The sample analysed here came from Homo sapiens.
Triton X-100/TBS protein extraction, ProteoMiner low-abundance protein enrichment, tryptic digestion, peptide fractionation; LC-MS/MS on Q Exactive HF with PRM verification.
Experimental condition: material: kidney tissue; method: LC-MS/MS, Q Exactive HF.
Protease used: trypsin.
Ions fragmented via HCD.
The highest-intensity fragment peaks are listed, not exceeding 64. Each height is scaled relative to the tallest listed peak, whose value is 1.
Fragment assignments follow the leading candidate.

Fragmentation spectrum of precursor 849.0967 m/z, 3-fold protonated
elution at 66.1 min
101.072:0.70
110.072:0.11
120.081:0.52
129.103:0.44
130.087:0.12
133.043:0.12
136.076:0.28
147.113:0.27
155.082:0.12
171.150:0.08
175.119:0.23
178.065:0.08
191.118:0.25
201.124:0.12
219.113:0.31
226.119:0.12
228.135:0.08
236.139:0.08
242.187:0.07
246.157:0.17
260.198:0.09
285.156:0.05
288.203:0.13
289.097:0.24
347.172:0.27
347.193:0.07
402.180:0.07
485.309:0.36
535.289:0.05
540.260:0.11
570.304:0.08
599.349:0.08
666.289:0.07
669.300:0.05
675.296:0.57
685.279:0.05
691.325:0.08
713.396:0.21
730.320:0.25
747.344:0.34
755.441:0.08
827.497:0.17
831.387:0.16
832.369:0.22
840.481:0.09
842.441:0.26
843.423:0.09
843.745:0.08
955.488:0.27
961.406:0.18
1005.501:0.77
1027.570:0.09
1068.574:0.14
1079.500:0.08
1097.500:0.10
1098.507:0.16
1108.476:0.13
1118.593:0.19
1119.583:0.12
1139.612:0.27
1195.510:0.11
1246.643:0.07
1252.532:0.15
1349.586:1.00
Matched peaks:
147.11: y1
260.20: y2
485.31: y4
599.35: y5
713.40: y6
842.44: y7
1005.50: y8
1118.59: y9
1246.64: y10
955.49: b9
1068.57: b10
1139.61: b11
570.30: b11(2+)
129.10: y1-H2O
130.09: y1-NH3
242.19: y2-H2O
843.42: parent-NH3(3+)
285.16: internal-ING
402.18: internal-C[Carbamidomethyl]QI
101.07: immonium Q
133.04: immonium C(cam)
136.08: immonium Y
Peptide: KALINGDENLAC[Carbamidomethyl]QIYENNPQLK
Est. probability: 99%
PTMs: carbamidomethylation on C12
Formula: C109H177N31O37S
Theoretical neutral mass: 2544.2642 Da
Error: +1.6 ppm
Share of listed intensity explained: 40%
From protein: Ankyrin repeat and IBR domain-containing protein 1 (ANKIB1, Q9P2G1)
Position in protein: 10-31
Species: Homo sapiens
Measured neutral mass: 2544.268 Da
Order not shown by the fragments: K1-N9, P19-Q20